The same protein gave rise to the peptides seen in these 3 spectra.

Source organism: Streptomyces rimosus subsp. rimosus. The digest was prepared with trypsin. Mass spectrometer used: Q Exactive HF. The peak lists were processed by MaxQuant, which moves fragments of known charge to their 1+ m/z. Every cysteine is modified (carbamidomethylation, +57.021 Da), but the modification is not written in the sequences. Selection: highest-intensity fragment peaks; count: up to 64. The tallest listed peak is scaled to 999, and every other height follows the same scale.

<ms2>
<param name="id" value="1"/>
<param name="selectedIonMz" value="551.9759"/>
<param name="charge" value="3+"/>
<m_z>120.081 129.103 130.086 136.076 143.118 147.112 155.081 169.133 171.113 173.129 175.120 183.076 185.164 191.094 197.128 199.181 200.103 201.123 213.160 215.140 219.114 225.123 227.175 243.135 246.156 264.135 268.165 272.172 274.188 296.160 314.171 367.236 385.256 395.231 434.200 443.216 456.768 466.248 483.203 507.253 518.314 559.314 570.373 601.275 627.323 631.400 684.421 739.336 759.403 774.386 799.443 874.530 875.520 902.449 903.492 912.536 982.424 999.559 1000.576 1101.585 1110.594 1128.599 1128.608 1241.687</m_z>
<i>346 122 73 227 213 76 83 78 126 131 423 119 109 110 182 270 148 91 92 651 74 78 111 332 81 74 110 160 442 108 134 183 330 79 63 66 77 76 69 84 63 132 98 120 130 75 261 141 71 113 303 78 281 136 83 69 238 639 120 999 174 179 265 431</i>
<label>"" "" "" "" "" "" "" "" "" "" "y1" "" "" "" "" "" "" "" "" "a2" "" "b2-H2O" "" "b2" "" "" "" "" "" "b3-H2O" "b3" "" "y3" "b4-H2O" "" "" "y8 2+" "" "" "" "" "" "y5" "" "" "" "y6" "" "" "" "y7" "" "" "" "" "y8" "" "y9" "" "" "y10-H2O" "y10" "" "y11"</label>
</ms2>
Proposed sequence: ELAVLESLDNGKPIR (prob. 99%)

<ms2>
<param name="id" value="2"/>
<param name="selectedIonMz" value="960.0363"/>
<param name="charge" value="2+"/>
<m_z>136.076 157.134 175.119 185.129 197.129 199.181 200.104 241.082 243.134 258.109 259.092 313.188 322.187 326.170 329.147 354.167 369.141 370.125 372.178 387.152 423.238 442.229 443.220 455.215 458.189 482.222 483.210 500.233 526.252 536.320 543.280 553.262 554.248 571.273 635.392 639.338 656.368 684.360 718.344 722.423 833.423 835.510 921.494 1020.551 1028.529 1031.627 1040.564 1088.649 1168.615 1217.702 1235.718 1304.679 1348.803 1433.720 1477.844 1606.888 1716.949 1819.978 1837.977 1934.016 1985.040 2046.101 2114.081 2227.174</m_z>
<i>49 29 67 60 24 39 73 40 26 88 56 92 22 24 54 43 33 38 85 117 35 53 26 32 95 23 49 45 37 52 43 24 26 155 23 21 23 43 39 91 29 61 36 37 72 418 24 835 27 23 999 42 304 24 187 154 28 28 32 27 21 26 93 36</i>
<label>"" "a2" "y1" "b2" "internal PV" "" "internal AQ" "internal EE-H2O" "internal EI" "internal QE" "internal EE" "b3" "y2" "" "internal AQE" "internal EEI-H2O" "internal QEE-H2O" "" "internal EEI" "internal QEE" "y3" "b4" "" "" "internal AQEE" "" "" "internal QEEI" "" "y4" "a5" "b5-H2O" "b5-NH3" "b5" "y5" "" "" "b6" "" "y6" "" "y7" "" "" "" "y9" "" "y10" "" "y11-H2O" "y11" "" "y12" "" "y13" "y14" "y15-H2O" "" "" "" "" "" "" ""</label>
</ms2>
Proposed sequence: IAQEEIFGPVLSVLTFR (prob. 99%)

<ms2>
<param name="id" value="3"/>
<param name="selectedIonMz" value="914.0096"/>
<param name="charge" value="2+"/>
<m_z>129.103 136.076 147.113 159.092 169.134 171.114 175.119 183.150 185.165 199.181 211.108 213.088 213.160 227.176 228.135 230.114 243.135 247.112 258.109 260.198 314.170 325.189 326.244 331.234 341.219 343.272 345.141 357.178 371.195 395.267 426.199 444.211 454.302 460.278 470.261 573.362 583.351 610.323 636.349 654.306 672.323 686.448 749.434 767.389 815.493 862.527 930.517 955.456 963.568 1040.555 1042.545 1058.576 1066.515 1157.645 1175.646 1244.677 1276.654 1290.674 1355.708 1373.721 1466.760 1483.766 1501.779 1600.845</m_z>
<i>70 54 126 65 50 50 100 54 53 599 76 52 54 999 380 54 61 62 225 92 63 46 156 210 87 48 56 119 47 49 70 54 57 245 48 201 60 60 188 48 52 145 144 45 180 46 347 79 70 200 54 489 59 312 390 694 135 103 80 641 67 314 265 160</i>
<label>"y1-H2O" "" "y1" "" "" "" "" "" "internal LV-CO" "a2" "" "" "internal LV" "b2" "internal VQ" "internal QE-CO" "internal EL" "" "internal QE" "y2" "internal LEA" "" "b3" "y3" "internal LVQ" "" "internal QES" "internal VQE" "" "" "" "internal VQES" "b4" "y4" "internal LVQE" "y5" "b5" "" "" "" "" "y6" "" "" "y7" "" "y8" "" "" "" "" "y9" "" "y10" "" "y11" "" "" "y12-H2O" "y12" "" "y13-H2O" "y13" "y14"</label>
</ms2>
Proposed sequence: LLVQESVQDELLEALK (prob. 99%)

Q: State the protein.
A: Aldehyde dehydrogenase AldA (aldA, A0ABY3YZF7).

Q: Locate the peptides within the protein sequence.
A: ELAVLESLDNGKPIR (99-113), LLVQESVQDELLEALK (296-311), IAQEEIFGPVLSVLTFR (383-399).

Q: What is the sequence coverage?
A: 48 of 476 residues covered (10%).